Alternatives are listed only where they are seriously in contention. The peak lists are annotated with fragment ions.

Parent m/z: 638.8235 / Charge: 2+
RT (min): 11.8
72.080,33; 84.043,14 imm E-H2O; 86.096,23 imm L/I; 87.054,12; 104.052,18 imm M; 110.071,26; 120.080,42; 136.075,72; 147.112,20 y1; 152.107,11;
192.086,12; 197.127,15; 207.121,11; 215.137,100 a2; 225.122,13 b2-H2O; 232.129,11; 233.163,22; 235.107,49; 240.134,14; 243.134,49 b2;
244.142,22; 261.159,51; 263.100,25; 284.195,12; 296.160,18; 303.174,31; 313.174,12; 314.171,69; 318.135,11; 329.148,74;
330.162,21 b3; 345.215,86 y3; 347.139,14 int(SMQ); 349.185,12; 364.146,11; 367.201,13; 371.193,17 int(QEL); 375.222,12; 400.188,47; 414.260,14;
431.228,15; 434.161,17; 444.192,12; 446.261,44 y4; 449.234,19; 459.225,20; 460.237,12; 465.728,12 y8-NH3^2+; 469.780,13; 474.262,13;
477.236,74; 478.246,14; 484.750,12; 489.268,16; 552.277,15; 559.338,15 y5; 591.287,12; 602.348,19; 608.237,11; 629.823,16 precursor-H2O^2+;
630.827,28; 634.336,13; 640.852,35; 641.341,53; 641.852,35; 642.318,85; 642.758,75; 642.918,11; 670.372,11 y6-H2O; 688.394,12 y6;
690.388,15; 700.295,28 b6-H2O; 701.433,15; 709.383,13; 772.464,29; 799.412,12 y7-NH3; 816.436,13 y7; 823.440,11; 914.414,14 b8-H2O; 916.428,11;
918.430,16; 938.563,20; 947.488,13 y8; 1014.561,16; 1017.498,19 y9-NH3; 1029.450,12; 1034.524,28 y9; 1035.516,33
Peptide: EISMQELTPTK
Confidence in the match: 99%
Elemental formula: C54H93N13O20S
Precursor error: -4.4 ppm
Protein's organism: Pseudomonas putida

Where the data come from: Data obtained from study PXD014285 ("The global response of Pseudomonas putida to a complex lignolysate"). Sample from Pseudomonas putida KT2440. The sample: strain: KT2440; material: cell pellet; time: 10 hours. The proteins were cleaved with trypsin. Instrument = 6550 iFunnel Q-TOF LC/MS.